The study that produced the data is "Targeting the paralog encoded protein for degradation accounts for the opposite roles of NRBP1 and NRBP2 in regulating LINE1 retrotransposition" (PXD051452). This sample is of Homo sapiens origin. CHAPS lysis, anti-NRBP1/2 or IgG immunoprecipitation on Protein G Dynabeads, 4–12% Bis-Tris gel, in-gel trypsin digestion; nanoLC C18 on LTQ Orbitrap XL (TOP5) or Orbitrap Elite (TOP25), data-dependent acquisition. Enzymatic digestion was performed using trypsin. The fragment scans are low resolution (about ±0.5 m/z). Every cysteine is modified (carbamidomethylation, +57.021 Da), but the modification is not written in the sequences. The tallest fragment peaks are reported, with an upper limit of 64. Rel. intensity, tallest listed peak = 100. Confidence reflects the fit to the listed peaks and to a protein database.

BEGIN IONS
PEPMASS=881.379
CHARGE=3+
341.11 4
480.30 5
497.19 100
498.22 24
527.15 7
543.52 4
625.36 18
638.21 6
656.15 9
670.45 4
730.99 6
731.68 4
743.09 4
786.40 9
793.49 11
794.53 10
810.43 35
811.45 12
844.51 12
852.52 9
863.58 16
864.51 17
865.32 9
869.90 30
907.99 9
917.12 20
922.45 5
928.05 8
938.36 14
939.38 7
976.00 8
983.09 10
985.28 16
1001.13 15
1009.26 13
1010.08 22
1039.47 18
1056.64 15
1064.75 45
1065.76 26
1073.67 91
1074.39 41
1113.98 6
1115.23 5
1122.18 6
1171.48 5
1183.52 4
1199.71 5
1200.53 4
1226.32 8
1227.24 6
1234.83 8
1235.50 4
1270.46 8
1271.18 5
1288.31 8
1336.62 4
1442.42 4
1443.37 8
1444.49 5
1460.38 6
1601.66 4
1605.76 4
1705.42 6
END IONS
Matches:
1) EDGNEEDKENQGDE[+14.0157]TQGQQPPQR	moderate, 80%
2) EDGNEEDKENQGD[+14.0157]ETQGQQPPQR	very low, 5%
Observed mass: 2641.115 Da
What each peak is for the first candidate: 497.19 y4 | 625.36 y5 | 810.43 y7 | 938.36 y8 | 1039.47 y9 | 863.58 y15 2+ | 985.28 y17 2+ | 1113.98 y19 2+ | 743.09 y19 3+ | 1199.71 y21 2+ | 1288.31 b11 | 1460.38 b13 | 730.99 b13 2+ | 852.52 b15 2+ | 1009.26 b18 2+ | 1073.67 b19 2+ | 1122.18 b20 2+ | 480.30 y4-NH3 | 1336.62 y12-H2O | 976.00 y17-H2O 2+ | 527.15 b5-H2O | 656.15 b6-H2O | 1270.46 b11-H2O | 1442.42 b13-H2O | 907.99 b16-H2O 2+ | 793.49 b14-H2O 2+ or y7-NH3 | 917.12 b16 2+ or b8 | 1064.75 b19-H2O 2+ or b19-NH3 2+ | 498.22 y4 isotope | 811.45 y7 isotope | 939.38 y8 isotope